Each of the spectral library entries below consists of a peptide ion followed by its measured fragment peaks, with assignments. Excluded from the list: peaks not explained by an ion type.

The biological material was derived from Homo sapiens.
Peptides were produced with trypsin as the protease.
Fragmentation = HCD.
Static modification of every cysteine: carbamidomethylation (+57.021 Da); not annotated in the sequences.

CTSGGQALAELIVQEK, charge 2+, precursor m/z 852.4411
929.530 <1000> y8
1113.654 <796> y10
503.283 <678> y4
262.086 <669> b2
1042.620 <603> y9
234.091 <560> a2
1442.787 <521> y14
404.217 <419> y3
858.494 <411> y7
616.365 <327> y5
1355.762 <321> y13
133.044 <284> a1
729.450 <262> y6
387.187 <260> y3-NH3
331.108 <260> b3-H2O
386.205 <256> y3-H2O
276.156 <234> y2
147.113 <233> y1
244.075 <195> b2-H2O
843.930 <187> prec-NH3++
1298.720 <184> y12
349.118 <178> b3
130.087 <170> y1-NH3
662.256 <160> b7
258.145 <158> y2-H2O
843.430 <149> prec-H2O++
1241.701 <148> y11
388.130 <129> b4-H2O
129.103 <128> y1-H2O
645.229 <119> b7-NH3
101.072 <114> Imm-Q
775.346 <102> b8
463.164 <100> b5
330.144 <98> internal SGGQ
591.223 <90> b6
644.249 <87> b7-H2O
975.422 <87> b10
258.109 <85> internal QE
1088.505 <81> b11
573.211 <76> b6-H2O
341.221 <66> internal IVQ
243.108 <65> internal GGQ
Certainty: 0.99